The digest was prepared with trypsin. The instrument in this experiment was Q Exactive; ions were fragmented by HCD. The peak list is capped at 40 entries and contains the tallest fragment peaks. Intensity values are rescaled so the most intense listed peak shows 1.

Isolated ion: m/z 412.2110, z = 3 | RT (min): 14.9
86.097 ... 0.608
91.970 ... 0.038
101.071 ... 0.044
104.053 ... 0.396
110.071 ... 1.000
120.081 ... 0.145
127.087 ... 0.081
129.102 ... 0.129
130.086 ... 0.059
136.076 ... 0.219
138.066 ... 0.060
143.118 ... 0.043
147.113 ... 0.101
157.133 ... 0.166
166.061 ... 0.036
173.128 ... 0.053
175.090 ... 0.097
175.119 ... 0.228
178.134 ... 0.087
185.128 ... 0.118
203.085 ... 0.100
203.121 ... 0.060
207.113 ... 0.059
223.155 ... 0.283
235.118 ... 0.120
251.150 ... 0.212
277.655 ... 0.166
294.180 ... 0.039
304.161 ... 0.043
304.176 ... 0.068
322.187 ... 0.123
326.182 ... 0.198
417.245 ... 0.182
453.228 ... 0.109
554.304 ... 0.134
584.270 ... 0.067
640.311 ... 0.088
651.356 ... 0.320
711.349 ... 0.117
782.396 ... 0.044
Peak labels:
ion	m/z
y1	175.12
y2	304.16
y3	417.25
y4	554.30
y4 2+	277.66
y5	651.36
y5 2+	326.18
y6	782.40
b2	251.15
b3	322.19
b4	453.23
b5	584.27
b3-H2O	304.18
a2	223.16
int. LA-CO	157.13
int. AM-CO	175.09
int. LA	185.13
int. AM	203.09
int. PH	235.12
immonium L/I	86.10
immonium M	104.05
immonium H	110.07
Putative IDs:
1) HLAMMPHLER (very strong)
Mods: none; Formula: C53H87N17O13S2; Monoisotopic mass: 1233.6111 Da; Precursor error: +0.1 ppm; Share of listed intensity explained: 77%; Backbone bonds with an ion: 8 of 9; Observed mass: 1233.611 Da; Stretches of unproven order: H1-L2